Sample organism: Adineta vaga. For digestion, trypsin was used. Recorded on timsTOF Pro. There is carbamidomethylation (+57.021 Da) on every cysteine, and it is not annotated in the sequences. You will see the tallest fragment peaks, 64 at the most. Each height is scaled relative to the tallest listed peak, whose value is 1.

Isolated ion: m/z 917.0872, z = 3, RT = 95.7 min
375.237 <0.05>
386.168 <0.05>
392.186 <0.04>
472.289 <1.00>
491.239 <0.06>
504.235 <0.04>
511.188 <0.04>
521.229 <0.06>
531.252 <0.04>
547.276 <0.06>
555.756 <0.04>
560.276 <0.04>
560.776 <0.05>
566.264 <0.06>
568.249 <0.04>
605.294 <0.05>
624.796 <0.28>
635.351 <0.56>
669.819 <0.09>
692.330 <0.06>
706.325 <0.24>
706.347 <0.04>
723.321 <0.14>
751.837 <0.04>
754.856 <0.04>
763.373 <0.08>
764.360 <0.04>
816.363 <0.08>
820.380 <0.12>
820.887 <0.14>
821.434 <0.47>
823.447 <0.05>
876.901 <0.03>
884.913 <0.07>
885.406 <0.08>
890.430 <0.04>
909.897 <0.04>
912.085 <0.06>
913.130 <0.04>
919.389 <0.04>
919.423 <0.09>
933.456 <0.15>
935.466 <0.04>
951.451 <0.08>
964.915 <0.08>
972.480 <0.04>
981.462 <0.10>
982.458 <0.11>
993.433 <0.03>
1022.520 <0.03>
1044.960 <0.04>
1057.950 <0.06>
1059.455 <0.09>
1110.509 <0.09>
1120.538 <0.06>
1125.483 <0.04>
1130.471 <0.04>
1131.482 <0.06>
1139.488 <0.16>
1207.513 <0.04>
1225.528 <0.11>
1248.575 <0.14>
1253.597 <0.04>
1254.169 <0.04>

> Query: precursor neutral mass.
2748.240 Da, calculated as (m/z − 1.00728) × 3.

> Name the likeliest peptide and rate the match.
1) GWNDHLPLWEYLDECWYPSIR (99%)

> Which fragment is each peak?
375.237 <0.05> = y3
386.168 <0.05> = ?
392.186 <0.04> = ?
472.289 <1.00> = y4
491.239 <0.06> = y7^2
504.235 <0.04> = ?
511.188 <0.04> = ?
521.229 <0.06> = internal-EYLD
531.252 <0.04> = ?
547.276 <0.06> = ?
555.756 <0.04> = y8^2
560.276 <0.04> = b9^2
560.776 <0.05> = b9^2 isotope
566.264 <0.06> = ?
568.249 <0.04> = ?
605.294 <0.05> = ?
624.796 <0.28> = b10^2
635.351 <0.56> = y5
669.819 <0.09> = y10^2
692.330 <0.06> = ?
706.325 <0.24> = b11^2
706.347 <0.04> = ?
723.321 <0.14> = b6
751.837 <0.04> = ?
754.856 <0.04> = ?
763.373 <0.08> = ?
764.360 <0.04> = ?
816.363 <0.08> = ?
820.380 <0.12> = b7
820.887 <0.14> = ?
821.434 <0.47> = y6
823.447 <0.05> = ?
876.901 <0.03> = ?
884.913 <0.07> = b14^2
885.406 <0.08> = ?
890.430 <0.04> = ?
909.897 <0.04> = ?
912.085 <0.06> = ?
913.130 <0.04> = ?
919.389 <0.04> = ?
919.423 <0.09> = ?
933.456 <0.15> = b8
935.466 <0.04> = ?
951.451 <0.08> = ?
964.915 <0.08> = b15^2
972.480 <0.04> = ?
981.462 <0.10> = y7
982.458 <0.11> = y7 isotope
993.433 <0.03> = ?
1022.520 <0.03> = ?
1044.960 <0.04> = ?
1057.950 <0.06> = b16^2
1059.455 <0.09> = ?
1110.509 <0.09> = y8
1120.538 <0.06> = ?
1125.483 <0.04> = ?
1130.471 <0.04> = b17-H2O^2
1131.482 <0.06> = ?
1139.488 <0.16> = b17^2
1207.513 <0.04> = y9-H2O
1225.528 <0.11> = y9
1248.575 <0.14> = b10
1253.597 <0.04> = y19^2
1254.169 <0.04> = ?

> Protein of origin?
Amidohydrolase-related domain-containing protein (XAT740_LOCUS51120, A0A816CZ85, Adineta ricciae), residues 76 to 96; number of other genes with the same peptide: 8.

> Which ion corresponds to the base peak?
Peak at m/z 472.289, assigned y4: the last 4 residues (PSIR), charge 1+.

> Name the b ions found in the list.
b6, b7, b8, b9, b10, b11, b14, b15, b16 and b17.